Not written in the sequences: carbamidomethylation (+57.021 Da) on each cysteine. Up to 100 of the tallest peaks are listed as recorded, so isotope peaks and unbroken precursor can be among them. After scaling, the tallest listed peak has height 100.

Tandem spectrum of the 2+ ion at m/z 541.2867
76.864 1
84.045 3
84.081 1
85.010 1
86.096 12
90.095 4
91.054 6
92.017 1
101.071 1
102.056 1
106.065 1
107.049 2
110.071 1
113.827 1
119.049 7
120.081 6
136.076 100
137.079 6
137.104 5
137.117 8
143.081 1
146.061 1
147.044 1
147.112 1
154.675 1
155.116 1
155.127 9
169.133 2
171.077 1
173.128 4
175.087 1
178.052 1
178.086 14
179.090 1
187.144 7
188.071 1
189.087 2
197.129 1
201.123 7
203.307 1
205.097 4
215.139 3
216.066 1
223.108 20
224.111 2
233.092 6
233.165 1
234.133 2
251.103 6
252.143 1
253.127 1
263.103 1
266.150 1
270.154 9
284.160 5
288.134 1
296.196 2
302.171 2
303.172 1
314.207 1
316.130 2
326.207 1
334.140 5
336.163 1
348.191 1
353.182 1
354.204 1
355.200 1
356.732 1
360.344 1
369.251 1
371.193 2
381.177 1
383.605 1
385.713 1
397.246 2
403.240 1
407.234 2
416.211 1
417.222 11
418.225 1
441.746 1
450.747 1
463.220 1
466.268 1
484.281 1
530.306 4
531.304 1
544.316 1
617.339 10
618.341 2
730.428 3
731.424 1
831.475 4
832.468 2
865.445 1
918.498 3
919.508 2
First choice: YSTLSLFDK[+8.0142]
ID confidence: 99%
Other candidates: none in contention
Mods: a heavy SILAC label on K9; Elemental formula: C44[13C]6H76N8[15N]2O16; Theoretical neutral mass: 1080.5583 Da; Source protein: Protein PRRC2B (PRRC2B, Q5JSZ5); Residues: 18-26
Interpreted peaks:
- L/I immonium, 86.096
- F immonium, 120.081
- Y immonium, 136.076
- Y immonium isotope, 137.079
- y1-H2O, 137.117
- y1, 155.127
- int. ST-H2O, 171.077
- int. LS-CO, 173.128
- int. TL-CO, 187.144
- int. ST, 189.087
- int. TL-H2O, 197.129
- int. LS, 201.123
- int. TL, 215.139
- a2, 223.108
- a2 isotope, 224.111
- b2-H2O, 233.092
- b2, 251.103
- y2-H2O, 252.143
- y2-NH3, 253.127
- int. FD, 263.103
- y2, 270.154
- int. STL-H2O, 284.160
- int. LSL-H2O, 296.196
- int. STL, 302.171
- int. STL isotope, 303.172
- int. LSL, 314.207
- b3-H2O, 334.140
- int. SLF, 348.191
- y7-H2O^2, 407.234
- y3, 417.222
- y3 isotope, 418.225
- y8-H2O^2, 450.747
- int. SLFD, 463.220
- y4, 530.306
- y4 isotope, 531.304
- y5, 617.339
- y5 isotope, 618.341
- y6, 730.428
- y7, 831.475
- y8, 918.498
- y8 isotope, 919.508

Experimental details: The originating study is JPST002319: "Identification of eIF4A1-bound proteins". The sample originates from Homo sapiens. Recorded for this sample: strain: HEK293; material: cells; extract: streptavidin pulldown; silac mix: light naive cells vs heavy SBP-tagged eIF4A1-expressing cells. The digest was prepared with trypsin. Data were collected on Q Exactive.